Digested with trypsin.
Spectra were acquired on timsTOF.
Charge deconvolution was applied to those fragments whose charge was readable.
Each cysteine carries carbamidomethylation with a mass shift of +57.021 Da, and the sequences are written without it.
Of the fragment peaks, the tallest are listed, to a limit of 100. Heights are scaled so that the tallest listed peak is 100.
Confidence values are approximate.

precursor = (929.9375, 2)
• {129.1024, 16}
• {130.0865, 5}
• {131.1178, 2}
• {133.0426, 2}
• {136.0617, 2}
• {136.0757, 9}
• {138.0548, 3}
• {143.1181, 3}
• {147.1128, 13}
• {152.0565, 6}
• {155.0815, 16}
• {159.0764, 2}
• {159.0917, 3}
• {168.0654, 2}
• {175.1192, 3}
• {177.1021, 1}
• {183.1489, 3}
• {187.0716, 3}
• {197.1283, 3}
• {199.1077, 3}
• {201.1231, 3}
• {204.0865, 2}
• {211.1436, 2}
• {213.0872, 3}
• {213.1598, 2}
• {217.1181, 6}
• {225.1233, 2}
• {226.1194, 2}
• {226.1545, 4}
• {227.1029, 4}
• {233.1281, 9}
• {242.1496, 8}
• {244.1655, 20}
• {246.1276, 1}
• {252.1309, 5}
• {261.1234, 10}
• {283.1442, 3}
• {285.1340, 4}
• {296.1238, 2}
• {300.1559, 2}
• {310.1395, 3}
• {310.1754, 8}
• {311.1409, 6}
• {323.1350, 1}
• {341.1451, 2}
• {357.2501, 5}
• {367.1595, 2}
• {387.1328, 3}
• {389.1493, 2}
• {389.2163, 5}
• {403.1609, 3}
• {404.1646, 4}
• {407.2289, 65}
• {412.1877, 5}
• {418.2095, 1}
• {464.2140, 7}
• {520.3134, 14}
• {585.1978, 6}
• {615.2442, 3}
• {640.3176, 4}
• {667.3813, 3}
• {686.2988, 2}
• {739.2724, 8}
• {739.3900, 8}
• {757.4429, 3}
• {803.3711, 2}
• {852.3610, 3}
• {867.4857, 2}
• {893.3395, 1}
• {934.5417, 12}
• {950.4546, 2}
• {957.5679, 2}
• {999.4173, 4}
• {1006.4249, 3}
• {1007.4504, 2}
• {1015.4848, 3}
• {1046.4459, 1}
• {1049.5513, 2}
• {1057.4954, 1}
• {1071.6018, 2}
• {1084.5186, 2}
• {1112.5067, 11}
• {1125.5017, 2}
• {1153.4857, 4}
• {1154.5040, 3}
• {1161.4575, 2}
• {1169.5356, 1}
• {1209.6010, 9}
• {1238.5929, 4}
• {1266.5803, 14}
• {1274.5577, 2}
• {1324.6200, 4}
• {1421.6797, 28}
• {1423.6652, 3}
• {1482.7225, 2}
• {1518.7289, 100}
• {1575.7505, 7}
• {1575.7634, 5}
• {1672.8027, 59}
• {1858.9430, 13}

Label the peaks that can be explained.
147.1128 y1 | 310.1754 y2 | 407.2289 y3 | 520.3134 y4 | 667.3813 y5 | 934.5417 y8 | 1209.6010 y10 | 1324.6200 y11 | 1421.6797 y12 | 1518.7289 y13 | 1575.7505 y14 | 1672.8027 y15 | 187.0716 b2 | 341.1451 b4 | 129.1024 y1-18 | 130.0865 y1-17 | 389.2163 y3-18 | 323.1350 b4-18 | 159.0764 a2 | 155.0815 int(PG) | 183.1489 int(PL-28) | 199.1077 int(EP-28) | 211.1436 int(PL) | 213.0872 int(PD) | 227.1029 int(EP) | 233.1281 int(PY-28) | 261.1234 int(PY) | 310.1395 int(PPD) | 367.1595 int(GPPD) | 464.2140 int(PGPPD) | 585.1978 int(PPDCD) | 133.0426 imm C(cam) | 136.0757 imm Y

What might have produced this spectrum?
GEPGPPDCDGPLFLPYK (99%)

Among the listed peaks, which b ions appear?
b2 and b4.

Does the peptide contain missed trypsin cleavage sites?
None.

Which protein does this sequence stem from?
Ribosome-binding protein 1 (Rrbp1, Q99PL5), residues 838 to 854.